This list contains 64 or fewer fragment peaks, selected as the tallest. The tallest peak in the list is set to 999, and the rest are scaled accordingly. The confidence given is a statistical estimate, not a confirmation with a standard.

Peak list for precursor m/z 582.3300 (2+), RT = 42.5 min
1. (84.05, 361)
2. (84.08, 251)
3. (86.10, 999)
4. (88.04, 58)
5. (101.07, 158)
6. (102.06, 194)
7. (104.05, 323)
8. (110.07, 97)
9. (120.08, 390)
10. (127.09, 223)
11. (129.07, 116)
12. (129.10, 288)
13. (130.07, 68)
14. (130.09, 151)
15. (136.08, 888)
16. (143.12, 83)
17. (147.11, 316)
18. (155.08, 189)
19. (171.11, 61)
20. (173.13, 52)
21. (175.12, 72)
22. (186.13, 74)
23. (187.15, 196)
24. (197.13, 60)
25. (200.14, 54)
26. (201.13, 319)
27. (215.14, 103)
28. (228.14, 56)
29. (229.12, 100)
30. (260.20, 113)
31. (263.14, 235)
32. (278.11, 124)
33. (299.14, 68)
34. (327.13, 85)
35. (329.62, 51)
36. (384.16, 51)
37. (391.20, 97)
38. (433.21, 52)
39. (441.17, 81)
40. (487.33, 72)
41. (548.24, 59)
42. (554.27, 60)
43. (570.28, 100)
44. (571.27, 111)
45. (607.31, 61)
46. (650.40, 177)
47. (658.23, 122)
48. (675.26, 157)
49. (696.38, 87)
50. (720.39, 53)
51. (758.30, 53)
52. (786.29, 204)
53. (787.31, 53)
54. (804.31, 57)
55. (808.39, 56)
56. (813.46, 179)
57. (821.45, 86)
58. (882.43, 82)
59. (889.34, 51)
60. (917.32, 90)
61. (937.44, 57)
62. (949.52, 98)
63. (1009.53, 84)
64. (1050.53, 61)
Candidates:
  ITQTLMDTLK 90%
Molecular formula: C50H90N12O17S | Monoisotopic mass: 1162.6268 Da | Backbone bonds with an ion: 7 of 9 | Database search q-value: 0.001 | Protein: Rab3 GTPase-activating protein non-catalytic subunit (RAB3GAP2, Q9H2M9) | Location: 612-621 | Peptide ends: one end was not made by the enzyme | Residues the ladder does not order: M6-T8
Peak annotations: 147.11 (y1+), 260.20 (y2+), 607.31 (y5+), 720.39 (y6+), 821.45 (y7+), 949.52 (y8+), 1050.53 (y9+), 215.14 (b2+), 129.10 (y1-H2O+), 130.09 (y1-NH3+), 197.13 (b2-H2O+), 187.15 (a2+), 84.05 (imm Q-NH3), 84.08 (imm K-NH3), 86.10 (imm L/I), 88.04 (imm D), 101.07 (imm Q), 104.05 (imm M)

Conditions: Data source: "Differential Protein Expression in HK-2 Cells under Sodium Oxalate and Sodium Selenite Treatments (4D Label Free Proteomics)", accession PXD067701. The analysed material came from Homo sapiens. Recorded for this sample: strain: HK-2; material: cells; treatment: sodium oxalate. The digesting enzyme was trypsin. The measurements used Q Exactive as the mass spectrometer and HCD for fragmentation.